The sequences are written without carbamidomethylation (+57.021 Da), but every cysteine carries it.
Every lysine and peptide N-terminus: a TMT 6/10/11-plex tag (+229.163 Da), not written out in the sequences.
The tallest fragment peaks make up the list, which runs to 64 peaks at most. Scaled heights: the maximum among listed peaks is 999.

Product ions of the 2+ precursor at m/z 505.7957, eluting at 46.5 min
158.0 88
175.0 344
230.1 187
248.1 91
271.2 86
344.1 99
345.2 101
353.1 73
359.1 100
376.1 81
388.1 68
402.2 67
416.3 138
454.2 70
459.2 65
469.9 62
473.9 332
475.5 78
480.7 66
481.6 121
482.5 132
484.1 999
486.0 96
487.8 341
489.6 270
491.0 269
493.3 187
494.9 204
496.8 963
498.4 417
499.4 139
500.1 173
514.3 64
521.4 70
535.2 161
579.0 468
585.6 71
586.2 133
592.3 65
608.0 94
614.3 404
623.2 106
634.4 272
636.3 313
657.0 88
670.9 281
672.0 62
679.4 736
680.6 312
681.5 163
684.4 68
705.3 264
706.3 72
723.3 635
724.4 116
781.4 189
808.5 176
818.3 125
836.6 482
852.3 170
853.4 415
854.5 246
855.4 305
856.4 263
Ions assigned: y1 +R at 175.0, y5 at 623.2, b2 +GT at 388.1, b3 +F at 535.2, b4 +T at 636.3, b5 +S at 723.3, b6 +L at 836.6, y1-NH3 at 158.0, y2-NH3 at 271.2, y4-NH3 at 459.2, b5-H2O at 705.3, b6-H2O at 818.3, precursor-H2O²⁺ at 496.8
Likeliest peptide: GTFTSLR, 0.98
Mods: only the fixed ones
Monoisotopic mass: 1009.5759 Da
Error: +0.9 ppm
Explained intensity: 27%
Bond coverage: 5 of 6
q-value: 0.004
Measured neutral mass: 1009.577 Da
Residues the ladder does not order: G1-T2

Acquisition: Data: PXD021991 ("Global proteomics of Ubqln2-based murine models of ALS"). Species in the dataset: Homo sapiens and Mus musculus. Experimental condition: material: hippocampus; tmt channels: Ubqln2 knockout and wild type littermates mixed; method: TMT10-plex SPS-MS3, Orbitrap Fusion; fraction: 9. Digestion: trypsin. Fragmented by CID. The fragment scans are low resolution (about ±0.5 m/z).